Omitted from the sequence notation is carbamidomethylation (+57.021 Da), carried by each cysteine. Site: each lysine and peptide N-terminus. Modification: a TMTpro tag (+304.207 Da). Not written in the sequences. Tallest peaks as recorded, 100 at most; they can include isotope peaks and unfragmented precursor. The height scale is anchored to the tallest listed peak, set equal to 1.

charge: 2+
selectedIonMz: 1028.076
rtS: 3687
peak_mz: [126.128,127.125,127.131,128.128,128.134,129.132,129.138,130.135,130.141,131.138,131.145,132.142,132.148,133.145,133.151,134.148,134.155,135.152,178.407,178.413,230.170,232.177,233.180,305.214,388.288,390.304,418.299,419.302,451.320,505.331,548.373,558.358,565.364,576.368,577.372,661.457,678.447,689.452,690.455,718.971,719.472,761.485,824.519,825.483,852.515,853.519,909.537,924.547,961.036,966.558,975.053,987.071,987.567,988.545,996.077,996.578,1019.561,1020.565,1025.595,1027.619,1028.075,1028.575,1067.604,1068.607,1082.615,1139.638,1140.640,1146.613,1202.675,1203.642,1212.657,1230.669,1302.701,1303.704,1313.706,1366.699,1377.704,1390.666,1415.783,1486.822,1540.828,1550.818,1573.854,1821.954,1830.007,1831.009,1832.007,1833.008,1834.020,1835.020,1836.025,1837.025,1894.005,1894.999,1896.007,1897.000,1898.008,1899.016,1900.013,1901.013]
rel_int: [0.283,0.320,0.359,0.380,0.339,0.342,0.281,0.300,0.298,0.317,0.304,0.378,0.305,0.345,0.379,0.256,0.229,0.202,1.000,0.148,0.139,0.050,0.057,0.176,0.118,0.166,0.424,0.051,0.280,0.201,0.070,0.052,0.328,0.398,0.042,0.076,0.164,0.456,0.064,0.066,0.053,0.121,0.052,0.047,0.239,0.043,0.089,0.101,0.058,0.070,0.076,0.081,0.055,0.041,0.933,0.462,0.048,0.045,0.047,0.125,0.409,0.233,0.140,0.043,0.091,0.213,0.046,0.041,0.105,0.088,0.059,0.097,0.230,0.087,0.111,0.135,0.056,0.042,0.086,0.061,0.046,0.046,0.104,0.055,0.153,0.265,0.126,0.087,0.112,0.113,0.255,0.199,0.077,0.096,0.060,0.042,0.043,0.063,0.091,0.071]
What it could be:
1. LSAIYGGTYM(ox)LNK - 99%
Mods: oxidation on M10
Calculated mass: 2054.1367 Da
Cleavages seen: 12 of 12
Neutral mass: 2054.137 Da
Peak identities: 451.320 -> y1; 565.364 -> y2; 678.447 -> y3; 825.483 -> y4; 988.545 -> y5; 1146.613 -> y7; 1203.642 -> y8; 1366.699 -> y9; 1550.818 -> y11; 418.299 -> b1; 505.331 -> b2; 576.368 -> b3; 689.452 -> b4; 852.515 -> b5; 909.537 -> b6; 966.558 -> b7; 1067.604 -> b8; 1230.669 -> b9; 1377.704 -> b10; 761.485 -> y4-CH4SO; 924.547 -> y5-CH4SO; 1025.595 -> y6-CH4SO; 1082.615 -> y7-CH4SO; 1139.638 -> y8-CH4SO; 1302.701 -> y9-CH4SO; 1415.783 -> y10-CH4SO; 1486.822 -> y11-CH4SO; 1573.854 -> y12-CH4SO; 558.358 -> b3-H2O; 1212.657 -> b9-H2O; 1313.706 -> b10-CH4SO; 1540.828 -> b12-CH4SO; 390.304 -> a1; 548.373 -> a3; 661.457 -> a4; 824.519 -> a5; 1202.675 -> a9; 996.077 -> parent-CH4SO++; 1019.561 -> parent-NH3++; 1028.075 -> parent++; 305.214 -> intact tag; 126.128 -> tag reporter; 127.125 -> tag reporter; 127.131 -> tag reporter; 128.128 -> tag reporter; 128.134 -> tag reporter; 129.132 -> tag reporter; 129.138 -> tag reporter; 130.135 -> tag reporter; 130.141 -> tag reporter; 131.138 -> tag reporter; 131.145 -> tag reporter; 132.142 -> tag reporter; 132.148 -> tag reporter; 133.145 -> tag reporter; 133.151 -> tag reporter; 134.148 -> tag reporter; 134.155 -> tag reporter; 135.152 -> tag reporter; 419.302 -> b1 iso1; 577.372 -> b3 iso1; 690.455 -> b4 iso1; 853.519 -> b5 iso1; 996.578 -> parent-CH4SO++ iso1; 1028.575 -> parent++ iso1; 1068.607 -> b8 iso1; 1140.640 -> y8-CH4SO iso1; 1303.704 -> y9-CH4SO iso1

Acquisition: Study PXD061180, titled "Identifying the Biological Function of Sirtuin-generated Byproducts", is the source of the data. The sample originates from Homo sapiens. The proteins were cleaved with trypsin. Measured on Orbitrap Fusion Lumos (HCD).